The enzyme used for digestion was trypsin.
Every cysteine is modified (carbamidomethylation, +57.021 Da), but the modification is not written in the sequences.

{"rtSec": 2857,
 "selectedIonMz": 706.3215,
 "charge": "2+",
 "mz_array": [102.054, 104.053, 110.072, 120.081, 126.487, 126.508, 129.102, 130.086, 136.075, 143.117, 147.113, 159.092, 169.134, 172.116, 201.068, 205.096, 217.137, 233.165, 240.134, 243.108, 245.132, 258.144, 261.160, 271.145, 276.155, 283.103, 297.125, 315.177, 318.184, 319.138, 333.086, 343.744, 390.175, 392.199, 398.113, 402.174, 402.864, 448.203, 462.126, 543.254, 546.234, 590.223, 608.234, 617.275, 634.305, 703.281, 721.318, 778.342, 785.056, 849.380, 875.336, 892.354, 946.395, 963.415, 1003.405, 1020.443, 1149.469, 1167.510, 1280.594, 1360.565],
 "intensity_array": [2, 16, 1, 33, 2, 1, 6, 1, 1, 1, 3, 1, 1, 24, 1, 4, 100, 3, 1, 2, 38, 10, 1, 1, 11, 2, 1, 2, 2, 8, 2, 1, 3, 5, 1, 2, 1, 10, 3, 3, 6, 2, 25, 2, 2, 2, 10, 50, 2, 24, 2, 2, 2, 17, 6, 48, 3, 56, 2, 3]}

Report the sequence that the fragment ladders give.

Since the precursor at m/z 706.3215 has charge 2+, its neutral mass is 1410.628 Da.

The y ions, taken from the C-terminus, build up from water plus a proton (19.018):
y1 147.113: +128.095 = K
y2 276.155: +129.042 = E
y4 448.203: +172.048 = a gap that fits D + G (order open)
y5 608.234: +160.031 = C(+57.02)
y6 721.318: +113.084 = L/I
y7 778.342: +57.024 = G
y8 849.380: +71.038 = A
y9 963.415: +114.035 = N
y10 1020.443: +57.028 = G
y11 1167.510: +147.067 = F
y12 1280.594: +113.084 = L/I
Gap from the last y ion to MH+: 131.04 = M

b series (read from the N-terminus; start 1.007, a proton):
b2 245.132: +244.125 = a gap that fits F + P, or L/I + M (order open)
b3 392.199: +147.067 = F
b 634.305: +242.106 = a gap that fits N + Q (order open)

From these steps alone: MLFGNAGLC{172.048}EK. L is written for L/I.

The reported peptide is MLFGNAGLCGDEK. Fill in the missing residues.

Gap 172.048 -> GD (172.048)
Whole peptide: calculated 1410.627 Da, measured 1410.628.

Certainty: confident
Fragment assignments: {"y1": 147.113, "y2": 276.155, "y4": 448.203, "y5": 608.234, "y6": 721.318, "y7": 778.342, "y8": 849.380, "y9": 963.415, "y10": 1020.443, "y11": 1167.510, "y12": 1280.594, "b2": 245.132, "b3": 392.199, "b6": 634.305, "y1-H2O": 129.102, "y1-NH3": 130.086, "y2-H2O": 258.144, "y5-H2O": 590.223, "y9-NH3": 946.395, "b5-NH3": 546.234, "b6-NH3": 617.275, "a2": 217.137, "internal FG": 205.096, "internal LF-CO": 233.165, "internal GNA": 243.108, "internal LF": 261.160, "internal LFG": 318.184, "internal FGN": 319.138, "internal CGD": 333.086, "internal FGNA": 390.175, "internal CGDE": 462.126, "imm(E)": 102.054, "imm(M)": 104.053, "imm(F)": 120.081}